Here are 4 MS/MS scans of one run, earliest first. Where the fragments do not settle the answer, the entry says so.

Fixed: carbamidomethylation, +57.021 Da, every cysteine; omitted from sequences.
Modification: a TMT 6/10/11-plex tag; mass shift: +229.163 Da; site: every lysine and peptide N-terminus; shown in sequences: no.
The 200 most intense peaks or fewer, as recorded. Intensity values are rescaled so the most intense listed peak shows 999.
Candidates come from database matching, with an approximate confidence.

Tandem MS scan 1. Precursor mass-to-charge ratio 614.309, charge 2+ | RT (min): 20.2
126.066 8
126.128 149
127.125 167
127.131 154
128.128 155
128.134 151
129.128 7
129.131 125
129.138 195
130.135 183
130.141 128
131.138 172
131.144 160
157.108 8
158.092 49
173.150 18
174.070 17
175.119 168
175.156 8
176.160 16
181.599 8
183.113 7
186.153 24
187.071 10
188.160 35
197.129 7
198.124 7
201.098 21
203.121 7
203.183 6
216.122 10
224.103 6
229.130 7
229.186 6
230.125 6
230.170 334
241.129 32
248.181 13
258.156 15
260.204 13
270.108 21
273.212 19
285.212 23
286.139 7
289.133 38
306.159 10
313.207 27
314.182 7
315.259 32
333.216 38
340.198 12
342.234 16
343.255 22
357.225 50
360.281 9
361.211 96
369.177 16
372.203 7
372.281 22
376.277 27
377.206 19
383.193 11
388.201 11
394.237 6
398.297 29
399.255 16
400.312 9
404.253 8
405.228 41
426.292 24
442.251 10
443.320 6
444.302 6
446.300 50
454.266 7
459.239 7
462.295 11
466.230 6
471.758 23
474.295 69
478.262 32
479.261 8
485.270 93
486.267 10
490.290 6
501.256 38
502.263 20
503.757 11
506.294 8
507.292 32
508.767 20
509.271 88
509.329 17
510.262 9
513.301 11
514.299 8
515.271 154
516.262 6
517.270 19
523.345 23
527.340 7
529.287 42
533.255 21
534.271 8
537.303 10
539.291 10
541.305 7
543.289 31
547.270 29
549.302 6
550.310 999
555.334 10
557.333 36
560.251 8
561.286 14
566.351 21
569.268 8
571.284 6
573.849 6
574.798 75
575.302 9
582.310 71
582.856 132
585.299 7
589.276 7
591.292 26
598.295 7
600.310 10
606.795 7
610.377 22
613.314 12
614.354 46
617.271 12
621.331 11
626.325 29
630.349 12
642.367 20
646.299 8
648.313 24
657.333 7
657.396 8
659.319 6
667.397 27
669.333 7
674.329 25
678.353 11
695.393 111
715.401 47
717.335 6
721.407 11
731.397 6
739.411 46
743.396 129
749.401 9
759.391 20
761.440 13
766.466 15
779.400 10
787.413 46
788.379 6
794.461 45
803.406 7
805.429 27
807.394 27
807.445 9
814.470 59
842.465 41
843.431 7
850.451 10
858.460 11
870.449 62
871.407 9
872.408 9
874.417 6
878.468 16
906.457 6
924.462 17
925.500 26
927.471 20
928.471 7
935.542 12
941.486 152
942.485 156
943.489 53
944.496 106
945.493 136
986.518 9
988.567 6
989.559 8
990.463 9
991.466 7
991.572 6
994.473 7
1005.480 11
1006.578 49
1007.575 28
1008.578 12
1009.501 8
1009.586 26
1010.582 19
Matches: {"MLM(ox)GEVM(ox)R": 0.70, "M(ox)LM(ox)GEVMR": 0.20}
Localization is not certain.
Protein match: V-type proton ATPase subunit D (Atp6v1d, A0A8I6A161)
What each peak is (top candidate): cleaved tag 230.170, reporter ion 129.138, reporter ion 130.135, reporter ion 131.138, y1 175.119, reporter ion 127.125, reporter ion 131.144, reporter ion 128.128, reporter ion 127.131, reporter ion 128.134, reporter ion 126.128, b5-64 743.396, reporter ion 130.141, reporter ion 129.131, b1 361.211, precursor-64^2+ 582.310, b2 474.295, y3-64 357.225, a2 446.300, y1-17 158.092, b4-64 614.354, b6-64 842.465, a1 333.216, b3-64 557.333, y5-64 543.289, b5 807.394, a6 878.468, y2-64 258.156, b4 678.353, b3 621.331, a5 779.400, y4-64 486.267, y1-18 157.108, reporter ion 129.128, y5-18 589.276, y7-64 803.406, b6 906.457

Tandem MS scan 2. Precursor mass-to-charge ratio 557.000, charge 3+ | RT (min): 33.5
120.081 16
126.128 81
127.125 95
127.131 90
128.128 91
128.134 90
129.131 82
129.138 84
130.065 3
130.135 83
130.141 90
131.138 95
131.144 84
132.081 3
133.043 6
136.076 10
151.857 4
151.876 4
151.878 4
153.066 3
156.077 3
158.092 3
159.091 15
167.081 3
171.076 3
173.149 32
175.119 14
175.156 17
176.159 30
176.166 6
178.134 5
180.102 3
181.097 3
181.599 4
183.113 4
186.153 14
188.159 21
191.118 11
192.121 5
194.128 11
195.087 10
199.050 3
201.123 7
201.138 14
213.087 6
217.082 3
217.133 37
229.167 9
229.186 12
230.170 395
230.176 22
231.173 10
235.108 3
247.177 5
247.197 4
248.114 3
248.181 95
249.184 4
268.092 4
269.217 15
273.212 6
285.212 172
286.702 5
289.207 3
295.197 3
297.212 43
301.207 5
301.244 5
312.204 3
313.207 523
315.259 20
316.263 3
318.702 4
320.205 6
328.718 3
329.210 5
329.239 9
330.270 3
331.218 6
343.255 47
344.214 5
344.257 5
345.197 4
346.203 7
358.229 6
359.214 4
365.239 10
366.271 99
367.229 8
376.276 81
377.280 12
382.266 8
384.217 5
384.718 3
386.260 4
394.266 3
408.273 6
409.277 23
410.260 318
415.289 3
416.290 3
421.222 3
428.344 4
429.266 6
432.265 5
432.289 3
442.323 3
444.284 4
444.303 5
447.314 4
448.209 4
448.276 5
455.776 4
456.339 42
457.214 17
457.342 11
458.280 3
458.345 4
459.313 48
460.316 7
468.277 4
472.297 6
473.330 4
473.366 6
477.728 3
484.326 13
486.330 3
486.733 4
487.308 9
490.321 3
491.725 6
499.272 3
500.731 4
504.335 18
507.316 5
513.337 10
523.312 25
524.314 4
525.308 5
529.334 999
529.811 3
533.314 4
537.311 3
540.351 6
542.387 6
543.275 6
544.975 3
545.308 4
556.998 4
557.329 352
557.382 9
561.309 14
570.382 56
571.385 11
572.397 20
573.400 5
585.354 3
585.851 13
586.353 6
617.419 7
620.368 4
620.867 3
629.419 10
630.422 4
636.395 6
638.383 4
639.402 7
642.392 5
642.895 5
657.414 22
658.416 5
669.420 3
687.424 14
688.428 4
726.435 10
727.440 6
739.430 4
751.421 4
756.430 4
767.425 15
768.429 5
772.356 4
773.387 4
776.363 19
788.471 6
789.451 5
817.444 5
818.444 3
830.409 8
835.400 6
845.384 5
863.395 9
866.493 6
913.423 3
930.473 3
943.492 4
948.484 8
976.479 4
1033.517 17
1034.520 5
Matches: {"HTLGEVWIQK": 0.35}
What each peak is: cleaved tag 230.170, reporter ion 131.138, reporter ion 127.125, reporter ion 128.128, reporter ion 130.141, reporter ion 127.131, reporter ion 128.134, reporter ion 131.144, reporter ion 129.138, reporter ion 130.135, reporter ion 129.131, y1 376.276, reporter ion 126.128, y2 504.335, Imm-W 159.091, b5 767.425, y1 isotope 377.280, cleaved tag isotope 231.173, y2-17 487.308, b1 367.229, y3 617.419, b6 866.493, b5^2+ 384.217, b5 isotope 768.429, b4-18 620.368, precursor^3+ 556.998, a5 739.430, b2 468.277, b4 638.383, b5^2+ isotope 384.718

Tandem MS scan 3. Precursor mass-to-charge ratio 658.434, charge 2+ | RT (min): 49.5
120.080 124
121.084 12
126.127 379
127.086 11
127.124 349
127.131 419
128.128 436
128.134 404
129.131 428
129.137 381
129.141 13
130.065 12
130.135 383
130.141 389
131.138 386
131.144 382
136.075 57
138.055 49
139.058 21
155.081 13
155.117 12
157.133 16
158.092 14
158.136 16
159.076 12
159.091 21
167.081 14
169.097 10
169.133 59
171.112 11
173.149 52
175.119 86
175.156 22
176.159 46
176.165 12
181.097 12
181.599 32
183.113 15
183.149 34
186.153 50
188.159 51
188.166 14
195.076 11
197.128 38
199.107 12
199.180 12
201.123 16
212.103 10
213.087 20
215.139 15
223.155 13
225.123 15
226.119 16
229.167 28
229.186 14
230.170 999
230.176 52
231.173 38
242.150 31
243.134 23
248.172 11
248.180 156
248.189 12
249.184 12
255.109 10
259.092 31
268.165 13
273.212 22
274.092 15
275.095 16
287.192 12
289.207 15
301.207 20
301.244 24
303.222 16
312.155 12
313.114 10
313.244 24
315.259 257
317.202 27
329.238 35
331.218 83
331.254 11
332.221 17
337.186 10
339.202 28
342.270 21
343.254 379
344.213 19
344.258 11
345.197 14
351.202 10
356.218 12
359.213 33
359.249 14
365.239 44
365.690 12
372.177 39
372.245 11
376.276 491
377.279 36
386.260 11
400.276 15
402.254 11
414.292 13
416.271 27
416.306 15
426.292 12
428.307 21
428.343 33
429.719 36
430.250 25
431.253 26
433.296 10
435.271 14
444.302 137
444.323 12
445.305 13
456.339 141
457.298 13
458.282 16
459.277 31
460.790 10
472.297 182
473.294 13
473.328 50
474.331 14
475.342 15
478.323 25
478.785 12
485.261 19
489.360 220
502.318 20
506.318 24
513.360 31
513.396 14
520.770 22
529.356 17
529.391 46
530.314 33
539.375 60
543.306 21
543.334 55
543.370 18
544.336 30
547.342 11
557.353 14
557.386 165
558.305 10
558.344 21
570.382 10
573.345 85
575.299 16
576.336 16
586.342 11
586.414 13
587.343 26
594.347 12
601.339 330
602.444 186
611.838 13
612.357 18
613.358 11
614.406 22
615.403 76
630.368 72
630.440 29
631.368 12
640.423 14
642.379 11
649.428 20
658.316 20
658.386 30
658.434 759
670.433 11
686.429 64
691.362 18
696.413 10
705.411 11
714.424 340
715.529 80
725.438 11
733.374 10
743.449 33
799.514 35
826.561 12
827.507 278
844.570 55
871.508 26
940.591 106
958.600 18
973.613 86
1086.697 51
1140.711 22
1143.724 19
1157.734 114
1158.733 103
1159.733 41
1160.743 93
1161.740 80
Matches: {"LEELLIK": 0.45, "IEEILLK": 0.10, "LEEILIK": 0.10, "LEELLLK": 0.10}
I/L variants: identical fragment masses.
What each peak is (top candidate): cleaved tag 230.170, precursor^2+ 658.434, y1 376.276, reporter ion 128.128, reporter ion 129.131, reporter ion 127.131, reporter ion 128.134, reporter ion 130.141, reporter ion 131.138, reporter ion 130.135, reporter ion 131.144, reporter ion 129.137, reporter ion 126.127, b1 343.254, reporter ion 127.124, b4 714.424, b3 601.339, b5 827.507, a1 315.259, y2 489.360, y3 602.444, b2 472.297, a2 444.302, b6 940.591, y6 973.613, a3 573.345, y4 715.529, a4 686.429, y5 844.570, internal-EEL 372.177, cleaved tag isotope 231.173, y1 isotope 377.279, a5 799.514, internal-EE 259.092, internal-EL 243.134, precursor-18^2+ 649.428, internal-EELL 485.261, internal-EL-18 225.123, internal-EL-28 215.139, y1-17 359.249, a2 isotope 445.305, reporter ion 129.141, internal-ELL 356.218, y5-18 826.561, b1 isotope 344.258, b4-18 696.413

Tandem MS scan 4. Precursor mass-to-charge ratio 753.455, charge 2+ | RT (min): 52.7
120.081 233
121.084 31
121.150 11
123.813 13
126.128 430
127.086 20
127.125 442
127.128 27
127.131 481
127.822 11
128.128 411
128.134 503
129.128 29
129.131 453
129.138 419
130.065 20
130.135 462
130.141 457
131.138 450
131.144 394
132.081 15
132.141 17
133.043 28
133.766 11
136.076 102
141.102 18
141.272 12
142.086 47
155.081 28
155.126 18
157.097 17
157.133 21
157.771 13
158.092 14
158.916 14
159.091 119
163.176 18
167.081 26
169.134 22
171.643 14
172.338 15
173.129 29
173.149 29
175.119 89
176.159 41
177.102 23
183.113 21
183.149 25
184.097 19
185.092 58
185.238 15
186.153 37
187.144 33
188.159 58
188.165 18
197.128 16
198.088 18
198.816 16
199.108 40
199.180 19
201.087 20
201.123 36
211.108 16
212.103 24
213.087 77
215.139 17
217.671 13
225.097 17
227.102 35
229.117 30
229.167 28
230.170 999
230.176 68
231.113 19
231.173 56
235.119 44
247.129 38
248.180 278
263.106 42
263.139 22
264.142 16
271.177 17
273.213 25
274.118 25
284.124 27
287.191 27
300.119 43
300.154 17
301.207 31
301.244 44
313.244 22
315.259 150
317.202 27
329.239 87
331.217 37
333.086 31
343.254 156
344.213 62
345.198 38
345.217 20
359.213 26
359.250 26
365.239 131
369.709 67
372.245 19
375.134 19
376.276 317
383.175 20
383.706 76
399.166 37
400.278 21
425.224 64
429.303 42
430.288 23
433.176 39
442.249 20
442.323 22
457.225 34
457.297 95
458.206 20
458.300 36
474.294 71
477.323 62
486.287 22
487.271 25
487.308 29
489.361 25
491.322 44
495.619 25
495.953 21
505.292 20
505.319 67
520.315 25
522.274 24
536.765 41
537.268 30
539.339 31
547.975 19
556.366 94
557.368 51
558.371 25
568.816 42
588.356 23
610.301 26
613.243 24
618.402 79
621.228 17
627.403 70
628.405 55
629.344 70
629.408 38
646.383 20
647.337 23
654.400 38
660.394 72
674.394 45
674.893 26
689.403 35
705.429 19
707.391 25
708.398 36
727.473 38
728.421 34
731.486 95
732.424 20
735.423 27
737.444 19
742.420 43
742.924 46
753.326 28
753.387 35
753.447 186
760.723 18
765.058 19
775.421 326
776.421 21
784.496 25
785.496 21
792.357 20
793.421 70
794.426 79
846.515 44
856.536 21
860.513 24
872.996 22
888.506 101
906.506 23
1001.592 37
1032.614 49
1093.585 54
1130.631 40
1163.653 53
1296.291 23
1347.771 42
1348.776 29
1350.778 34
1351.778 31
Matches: {"VTTM(ox)PILEK": 0.60}
What each peak is: cleaved tag 230.170, reporter ion 128.134, reporter ion 127.131, reporter ion 130.135, reporter ion 130.141, reporter ion 129.131, reporter ion 131.138, reporter ion 127.125, reporter ion 126.128, reporter ion 129.138, reporter ion 128.128, reporter ion 131.144, b5 775.421, y1 376.276, b6 888.506, y4 731.486, b1 329.239, y3 618.402, y2 505.319, cleaved tag isotope 231.173, a1 301.244, b8 1130.631, b7 1001.592, y2-18 487.308, reporter ion 129.128, reporter ion 127.128, y1-17 359.250, a6 860.513, b2 430.288, b5 isotope 776.421, reporter ion isotope 132.141

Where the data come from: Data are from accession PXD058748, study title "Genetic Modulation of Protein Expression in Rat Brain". Origin (species): Rattus norvegicus. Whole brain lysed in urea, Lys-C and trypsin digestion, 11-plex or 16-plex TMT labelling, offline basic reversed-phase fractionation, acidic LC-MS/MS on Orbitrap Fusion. Sample details: material: whole brain. Enzyme used for proteolysis: trypsin. Instrument used: Orbitrap Fusion. Fragmentation used: HCD.